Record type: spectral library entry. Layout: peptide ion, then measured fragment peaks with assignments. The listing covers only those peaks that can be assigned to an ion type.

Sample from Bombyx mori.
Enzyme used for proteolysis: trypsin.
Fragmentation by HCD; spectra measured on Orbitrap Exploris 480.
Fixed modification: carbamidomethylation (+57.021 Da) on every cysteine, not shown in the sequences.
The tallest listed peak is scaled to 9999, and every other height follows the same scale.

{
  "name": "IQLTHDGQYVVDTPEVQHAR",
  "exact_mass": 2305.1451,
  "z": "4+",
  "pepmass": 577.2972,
  "msms": [[175.1195, 1964, "y1"], [225.1237, 1164, "b2-NH3"], [242.1507, 2931, "b2"], [383.2165, 1850, "y3"], [418.7234, 7871, "y7^2"], [469.2471, 1454, "y8^2"], [511.2769, 2661, "y4"], [610.3454, 3393, "y5"], [739.3856, 2594, "y6"], [836.4404, 9999, "y7"], [893.4512, 2960, "b8"], [937.4868, 2153, "y8"], [1052.5162, 3894, "y9"], [1056.5132, 1457, "b9"], [1151.5807, 1814, "y10"]]
}
Confidence in the match: near certain